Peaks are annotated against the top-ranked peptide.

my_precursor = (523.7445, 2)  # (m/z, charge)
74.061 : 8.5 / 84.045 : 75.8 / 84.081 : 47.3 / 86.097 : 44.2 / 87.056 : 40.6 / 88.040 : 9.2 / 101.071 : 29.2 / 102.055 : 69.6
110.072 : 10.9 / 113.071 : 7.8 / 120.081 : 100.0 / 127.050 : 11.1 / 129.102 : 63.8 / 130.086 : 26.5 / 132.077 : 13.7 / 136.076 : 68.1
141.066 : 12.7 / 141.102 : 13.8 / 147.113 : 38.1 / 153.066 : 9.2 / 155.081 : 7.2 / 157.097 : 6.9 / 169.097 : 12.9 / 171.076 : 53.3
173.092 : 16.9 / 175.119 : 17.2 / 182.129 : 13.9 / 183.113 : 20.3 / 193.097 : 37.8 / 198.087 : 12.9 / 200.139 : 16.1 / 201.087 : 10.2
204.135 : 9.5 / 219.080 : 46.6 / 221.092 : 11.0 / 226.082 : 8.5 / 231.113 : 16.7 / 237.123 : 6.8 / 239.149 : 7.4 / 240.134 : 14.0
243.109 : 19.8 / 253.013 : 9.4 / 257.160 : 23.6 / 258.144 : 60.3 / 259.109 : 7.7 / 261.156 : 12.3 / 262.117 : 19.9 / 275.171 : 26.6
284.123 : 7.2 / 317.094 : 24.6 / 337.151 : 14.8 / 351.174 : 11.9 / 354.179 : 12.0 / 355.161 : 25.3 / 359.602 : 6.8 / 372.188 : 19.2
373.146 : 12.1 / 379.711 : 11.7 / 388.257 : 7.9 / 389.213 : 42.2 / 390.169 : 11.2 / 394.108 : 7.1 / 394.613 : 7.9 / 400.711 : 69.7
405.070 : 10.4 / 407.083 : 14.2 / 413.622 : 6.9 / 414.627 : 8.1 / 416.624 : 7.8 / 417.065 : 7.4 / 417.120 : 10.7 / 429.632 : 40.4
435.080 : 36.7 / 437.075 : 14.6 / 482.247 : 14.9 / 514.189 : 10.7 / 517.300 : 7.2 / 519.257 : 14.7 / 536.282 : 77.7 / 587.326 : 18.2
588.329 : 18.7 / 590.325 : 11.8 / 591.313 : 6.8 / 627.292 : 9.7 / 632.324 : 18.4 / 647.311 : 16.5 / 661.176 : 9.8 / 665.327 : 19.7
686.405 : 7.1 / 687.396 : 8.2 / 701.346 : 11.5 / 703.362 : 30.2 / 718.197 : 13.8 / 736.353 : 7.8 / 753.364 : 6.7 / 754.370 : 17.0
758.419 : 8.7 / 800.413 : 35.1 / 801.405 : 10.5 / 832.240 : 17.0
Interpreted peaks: 84.045 immonium E-H2O, 400.711 y8++, 102.055 immonium E, 129.102 y1-H2O+, 84.081 immonium K-NH3, 219.080 a2+, 86.097 immonium L/I, 147.113 y1+, 800.413 y8+, 703.362 y7+, 130.086 y1-NH3+, 632.324 y6+, 88.040 a1+, 388.257 y4+, 517.300 y5+
Suggested sequence: DMPADEAGLK
Match probability: 99%
Share of listed intensity explained: 28%
Backbone bonds with an ion: 6 of 9
Protein's organism: Segatella baroniae
Order not shown by the fragments: D1-M2, A7-L9

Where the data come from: The material is from Segatella baroniae B14. Conditions of this sample: strain: B14; material: cells; medium: M2-B. Protease for the digest: trypsin. The fragmentation method was HCD, and the measurements were made on Q Exactive HF.